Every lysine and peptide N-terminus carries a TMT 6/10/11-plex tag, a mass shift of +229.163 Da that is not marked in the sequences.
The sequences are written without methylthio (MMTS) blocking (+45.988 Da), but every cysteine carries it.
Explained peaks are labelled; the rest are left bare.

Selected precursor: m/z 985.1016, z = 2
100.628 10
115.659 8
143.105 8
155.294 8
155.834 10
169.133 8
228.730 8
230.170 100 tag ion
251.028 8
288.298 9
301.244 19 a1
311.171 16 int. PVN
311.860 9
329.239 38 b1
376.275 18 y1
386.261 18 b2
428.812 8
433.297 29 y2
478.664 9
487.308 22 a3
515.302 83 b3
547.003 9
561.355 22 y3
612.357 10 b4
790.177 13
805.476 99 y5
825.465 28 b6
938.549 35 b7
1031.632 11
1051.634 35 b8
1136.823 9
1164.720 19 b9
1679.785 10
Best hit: VGEPVNLLIPFQGK (prob. 99%)
PTMs: only the fixed ones
Theoretical neutral mass: 1968.1814 Da
Intensity explained: 79%
Cleavages seen: 11 of 13
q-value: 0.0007

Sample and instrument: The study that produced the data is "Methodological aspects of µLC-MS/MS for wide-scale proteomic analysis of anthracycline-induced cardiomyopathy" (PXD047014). The sample was taken from Oryctolagus cuniculus. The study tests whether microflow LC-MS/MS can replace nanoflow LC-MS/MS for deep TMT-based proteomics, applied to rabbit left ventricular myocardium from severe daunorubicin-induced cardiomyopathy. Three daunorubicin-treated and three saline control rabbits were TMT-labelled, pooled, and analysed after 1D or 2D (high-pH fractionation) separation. Experimental condition: strain: New Zealand White; material: left ventricular myocardium; tmt channels: daunorubicin-treated and saline control, 3 animals each. enzyme=trypsin. Mass spectrometer: Q Exactive. Fragmentation method: HCD.